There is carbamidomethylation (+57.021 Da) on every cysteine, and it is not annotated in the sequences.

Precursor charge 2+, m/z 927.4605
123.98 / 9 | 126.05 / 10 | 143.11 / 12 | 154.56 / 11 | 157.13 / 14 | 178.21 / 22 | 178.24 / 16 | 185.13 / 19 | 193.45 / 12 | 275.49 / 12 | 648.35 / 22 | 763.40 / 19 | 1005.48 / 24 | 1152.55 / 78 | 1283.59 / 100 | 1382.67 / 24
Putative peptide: ALVGMVMFNQDTSEIAK
Estimated probability: 0.90
Modified residues: none
Theoretical neutral mass: 1852.9063 Da
Mass error: +0.1 ppm
Bonds covered: 6 of 16
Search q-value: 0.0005
Order taken from the database: A1-L2, V3-M5, N9-D11, T12-K17
Peaks accounted for:
123.98 / 9 (none) | 126.05 / 10 (none) | 143.11 / 12 (none) | 154.56 / 11 (none) | 157.13 / 14 (a2) | 178.21 / 22 (none) | 178.24 / 16 (none) | 185.13 / 19 (b2) | 193.45 / 12 (none) | 275.49 / 12 (none) | 648.35 / 22 (y6) | 763.40 / 19 (none) | 1005.48 / 24 (y9) | 1152.55 / 78 (y10) | 1283.59 / 100 (y11) | 1382.67 / 24 (y12)

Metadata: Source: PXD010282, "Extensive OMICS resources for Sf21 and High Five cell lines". The study covers Spodoptera frugiperda and Trichoplusia ni. Digest: trypsin. Note that fragments of known charge are reported as if singly charged.